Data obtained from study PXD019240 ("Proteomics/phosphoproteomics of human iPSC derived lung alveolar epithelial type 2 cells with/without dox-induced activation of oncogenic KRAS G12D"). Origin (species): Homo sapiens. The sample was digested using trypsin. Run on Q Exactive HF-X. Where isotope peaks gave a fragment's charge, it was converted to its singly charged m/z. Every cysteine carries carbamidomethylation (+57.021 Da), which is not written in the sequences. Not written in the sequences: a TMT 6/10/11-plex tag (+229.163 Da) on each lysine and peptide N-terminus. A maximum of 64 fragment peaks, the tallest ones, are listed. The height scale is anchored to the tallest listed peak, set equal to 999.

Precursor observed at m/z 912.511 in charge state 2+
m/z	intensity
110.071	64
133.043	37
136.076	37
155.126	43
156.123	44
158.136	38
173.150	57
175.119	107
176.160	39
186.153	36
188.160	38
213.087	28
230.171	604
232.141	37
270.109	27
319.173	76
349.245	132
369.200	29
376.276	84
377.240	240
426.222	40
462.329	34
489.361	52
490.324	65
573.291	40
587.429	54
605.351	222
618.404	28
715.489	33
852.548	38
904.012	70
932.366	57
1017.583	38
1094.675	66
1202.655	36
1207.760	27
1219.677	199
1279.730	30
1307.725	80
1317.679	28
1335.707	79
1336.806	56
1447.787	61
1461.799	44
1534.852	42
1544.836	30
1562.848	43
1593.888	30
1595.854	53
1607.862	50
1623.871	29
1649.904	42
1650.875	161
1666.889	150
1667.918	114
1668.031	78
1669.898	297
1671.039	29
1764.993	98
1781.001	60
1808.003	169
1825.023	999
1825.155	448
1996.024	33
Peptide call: FIDTTSKFGHGR 0.99
Mods: only the fixed ones
Theoretical neutral mass: 1823.0096 Da
Explained intensity: 32%
Neutral mass: 1823.007 Da
Explained peaks: 110.07 H immonium, 175.12 y1, 230.17 cleaved tag, 232.14 y2, 349.25 a1, 369.20 y3, 377.24 b1, 426.22 y4, 462.33 a2, 490.32 b2, 573.29 y5, 605.35 b3, 1017.58 y7, 1202.66 y9-NH3, 1219.68 y9, 1317.68 y10-NH3, 1447.79 y11, 1649.90 b11